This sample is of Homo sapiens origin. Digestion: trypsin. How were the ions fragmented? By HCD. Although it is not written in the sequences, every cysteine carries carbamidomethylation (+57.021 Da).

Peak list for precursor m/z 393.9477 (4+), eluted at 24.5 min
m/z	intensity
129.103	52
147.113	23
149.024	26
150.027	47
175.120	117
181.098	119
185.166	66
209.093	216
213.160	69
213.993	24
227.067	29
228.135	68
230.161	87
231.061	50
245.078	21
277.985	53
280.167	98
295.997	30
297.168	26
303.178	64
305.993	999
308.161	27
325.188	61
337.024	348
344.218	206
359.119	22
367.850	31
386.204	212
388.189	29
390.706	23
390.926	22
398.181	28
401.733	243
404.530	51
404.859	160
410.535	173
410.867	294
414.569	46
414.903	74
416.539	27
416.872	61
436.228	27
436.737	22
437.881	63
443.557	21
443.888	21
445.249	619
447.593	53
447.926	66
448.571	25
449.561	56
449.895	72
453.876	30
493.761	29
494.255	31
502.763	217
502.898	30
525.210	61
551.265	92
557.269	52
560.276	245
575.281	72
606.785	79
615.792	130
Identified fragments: 175.120 y1+; 209.093 b2-H2O+; 230.161 y3++; 297.168 y7+++; 308.161 b3-H2O+; 325.188 internal PVQ; 344.218 y5++; 359.119 internal QDD; 401.733 y6++; 416.539 y10+++; 436.737 y7-NH3++; 445.249 y7++; 449.561 y11+++; 449.895 y11+++ iso1; 493.761 y8-H2O++; 502.763 y8++; 551.265 y9-H2O++; 560.276 y9++; 615.792 y10-NH3++
Top candidate: EPVQDDSDLDRKR [0.99]
Molecular formula: C63H105N21O26 | Bonds covered: 9 of 12 | Species: Homo sapiens | Order not shown by the fragments: E1-P2, L9-D10, R11-K12